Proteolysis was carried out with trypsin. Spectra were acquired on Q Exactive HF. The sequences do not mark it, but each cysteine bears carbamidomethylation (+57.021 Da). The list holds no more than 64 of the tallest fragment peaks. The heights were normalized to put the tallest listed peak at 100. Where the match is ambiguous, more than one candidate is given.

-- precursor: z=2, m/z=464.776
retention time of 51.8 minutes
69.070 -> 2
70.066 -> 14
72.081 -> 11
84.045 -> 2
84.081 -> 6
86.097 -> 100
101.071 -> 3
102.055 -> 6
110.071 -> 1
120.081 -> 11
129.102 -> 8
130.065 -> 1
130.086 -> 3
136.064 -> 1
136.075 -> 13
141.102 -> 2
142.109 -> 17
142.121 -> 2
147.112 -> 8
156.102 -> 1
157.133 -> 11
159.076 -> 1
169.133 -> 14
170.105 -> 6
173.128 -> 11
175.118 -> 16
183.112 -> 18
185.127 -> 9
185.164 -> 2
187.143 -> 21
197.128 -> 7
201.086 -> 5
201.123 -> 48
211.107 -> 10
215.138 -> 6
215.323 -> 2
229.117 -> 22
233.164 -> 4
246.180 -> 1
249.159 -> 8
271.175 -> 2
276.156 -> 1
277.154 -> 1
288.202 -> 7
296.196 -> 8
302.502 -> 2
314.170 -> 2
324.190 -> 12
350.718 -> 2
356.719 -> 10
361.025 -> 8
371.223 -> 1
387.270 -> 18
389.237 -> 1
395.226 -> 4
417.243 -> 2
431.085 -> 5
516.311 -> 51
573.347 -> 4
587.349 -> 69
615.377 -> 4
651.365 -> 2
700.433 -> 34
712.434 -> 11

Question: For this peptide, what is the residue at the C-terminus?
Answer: The residue is arginine (R).

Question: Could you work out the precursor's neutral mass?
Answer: The calculation (m/z − 1.00728) × 2 returns 927.537 Da.

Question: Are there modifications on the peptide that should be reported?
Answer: No, nothing to report.

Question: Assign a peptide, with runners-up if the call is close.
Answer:
#1 EVIAEVLR (confident)

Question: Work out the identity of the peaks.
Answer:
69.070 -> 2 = ?
70.066 -> 14 = ?
72.081 -> 11 = Imm-V
84.045 -> 2 = Imm-E-H2O
84.081 -> 6 = ?
86.097 -> 100 = Imm-L/I
101.071 -> 3 = ?
102.055 -> 6 = a1
110.071 -> 1 = ?
120.081 -> 11 = ?
129.102 -> 8 = ?
130.065 -> 1 = ?
130.086 -> 3 = ?
136.064 -> 1 = ?
136.075 -> 13 = ?
141.102 -> 2 = ?
142.109 -> 17 = ?
142.121 -> 2 = ?
147.112 -> 8 = ?
156.102 -> 1 = ?
157.133 -> 11 = int. IA-CO
159.076 -> 1 = ?
169.133 -> 14 = ?
170.105 -> 6 = ?
173.128 -> 11 = ?
175.118 -> 16 = y1
183.112 -> 18 = ?
185.127 -> 9 = int. IA
185.164 -> 2 = ?
187.143 -> 21 = ?
197.128 -> 7 = ?
201.086 -> 5 = int. AE
201.123 -> 48 = a2
211.107 -> 10 = b2-H2O
215.138 -> 6 = ?
215.323 -> 2 = ?
229.117 -> 22 = b2
233.164 -> 4 = ?
246.180 -> 1 = ?
249.159 -> 8 = ?
271.175 -> 2 = y2-NH3
276.156 -> 1 = ?
277.154 -> 1 = ?
288.202 -> 7 = y2
296.196 -> 8 = ?
302.502 -> 2 = ?
314.170 -> 2 = int. IAE
324.190 -> 12 = b3-H2O
350.718 -> 2 = y6++
356.719 -> 10 = ?
361.025 -> 8 = ?
371.223 -> 1 = ?
387.270 -> 18 = y3
389.237 -> 1 = ?
395.226 -> 4 = b4-H2O
417.243 -> 2 = ?
431.085 -> 5 = ?
516.311 -> 51 = y4
573.347 -> 4 = ?
587.349 -> 69 = y5
615.377 -> 4 = ?
651.365 -> 2 = ?
700.433 -> 34 = y6
712.434 -> 11 = ?

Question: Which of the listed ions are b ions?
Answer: b2.

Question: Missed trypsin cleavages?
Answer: No missed cleavages.

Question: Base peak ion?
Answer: Peak at m/z 86.097, assigned Imm-L/I: the immonium ion of leucine or isoleucine.

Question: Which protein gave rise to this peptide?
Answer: Globin domain-containing protein (A0A7M7QNE8), residues 210 to 217 (other genes whose proteins hold it: 1).